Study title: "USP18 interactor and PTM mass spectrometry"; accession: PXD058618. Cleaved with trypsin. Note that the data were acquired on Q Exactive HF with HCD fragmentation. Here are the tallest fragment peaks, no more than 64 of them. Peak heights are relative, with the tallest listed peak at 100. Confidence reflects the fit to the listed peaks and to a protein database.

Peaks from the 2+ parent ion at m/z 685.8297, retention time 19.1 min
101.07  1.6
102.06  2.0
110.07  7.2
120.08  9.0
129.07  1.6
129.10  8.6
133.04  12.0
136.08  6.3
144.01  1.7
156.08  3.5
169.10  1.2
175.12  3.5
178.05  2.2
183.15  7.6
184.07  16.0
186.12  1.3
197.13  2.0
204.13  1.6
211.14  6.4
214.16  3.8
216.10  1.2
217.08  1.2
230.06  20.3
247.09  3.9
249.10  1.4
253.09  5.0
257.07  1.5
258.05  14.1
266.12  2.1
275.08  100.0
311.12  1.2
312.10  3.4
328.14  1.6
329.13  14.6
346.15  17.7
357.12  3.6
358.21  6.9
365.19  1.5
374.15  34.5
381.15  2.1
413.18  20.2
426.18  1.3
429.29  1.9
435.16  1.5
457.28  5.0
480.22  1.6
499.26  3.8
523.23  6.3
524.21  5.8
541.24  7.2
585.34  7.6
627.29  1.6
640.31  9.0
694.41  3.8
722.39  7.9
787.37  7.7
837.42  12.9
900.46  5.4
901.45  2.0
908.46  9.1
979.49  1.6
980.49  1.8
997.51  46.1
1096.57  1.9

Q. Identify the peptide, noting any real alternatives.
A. C[+57.0215]NVPLFVQHDAA, confident, 99%

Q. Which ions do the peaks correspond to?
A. {"Imm-Q": 101.07, "Imm-H": 110.07, "Imm-F": 120.08, "a(1)": 133.04, "int PL-CO": 183.15, "int VP": 197.13, "int PL": 211.14, "a(2)": 247.09, "int HD": 253.09, "b(2)-H2O": 257.07, "b(2)-NH3": 258.05, "int QH": 266.12, "b(2)": 275.08, "a(3)": 346.15, "b(3)-NH3": 357.12, "int PLF": 358.21, "int VQH": 365.19, "b(3)": 374.15, "int QHD": 381.15, "y(4)": 413.18, "int VPLF": 457.28, "int VQHD": 480.22, "y(9) 2+": 499.26, "y(5)-H2O": 523.23, "y(5)-NH3": 524.21, "y(5)": 541.24, "int PLFVQ": 585.34, "y(6)": 640.31, "y(7)": 787.37, "y(8)": 900.46, "y(9)-H2O": 979.49, "y(9)-NH3": 980.49, "y(9)": 997.51, "y(10)": 1096.57}